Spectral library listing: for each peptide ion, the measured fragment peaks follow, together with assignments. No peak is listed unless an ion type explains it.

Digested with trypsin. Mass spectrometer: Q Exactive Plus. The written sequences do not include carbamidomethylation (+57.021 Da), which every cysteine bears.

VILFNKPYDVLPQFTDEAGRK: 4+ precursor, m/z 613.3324
1148.569;100% [y(10)]
185.165;37% [a(2)]
1090.583;19% [b(9)]
923.453;19% [y(8)]
213.159;15% [b(2)]
199.180;14% [internal-IL-CO]
226.119;12% [internal-PQ]
776.384;10% [y(7)]
560.315;9% [y(5)]
868.433;9% [y(15)++]
227.175;5% [internal-IL]
675.336;5% [y(6)]
431.268;4% [y(4)]
326.246;4% [b(3)]
Probability correct: 99%

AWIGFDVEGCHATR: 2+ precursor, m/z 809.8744
1248.542;100% [y(11)]
258.123;87% [b(2)]
1361.621;77% [y(12)]
830.357;29% [y(7)]
1044.450;25% [y(9)]
230.128;20% [a(2)]
701.312;14% [y(6)]
1191.508;14% [y(10)]
929.416;10% [y(8)]
624.770;10% [y(11)++]
175.119;8% [y(1)]
347.198;7% [y(3)]
120.081;7% [F immonium]
171.112;7% [internal-IG]
428.228;6% [b(4)]
Probability correct: 99%

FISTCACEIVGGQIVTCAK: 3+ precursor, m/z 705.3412
933.483;100% [y(9)]
578.296;49% [y(5)]
479.227;37% [y(4)]
691.377;36% [y(6)]
1032.545;32% [y(10)]
969.377;26% [b(8)]
560.276;23% [y(5)-H2O]
233.163;18% [a(2)]
147.113;14% [y(1)]
876.462;11% [y(8)]
243.109;10% [internal-GGQ]
157.098;9% [internal-VG]
378.184;9% [y(3)]
1082.454;9% [b(9)]
290.080;8% [internal-CE]
Probability correct: 99%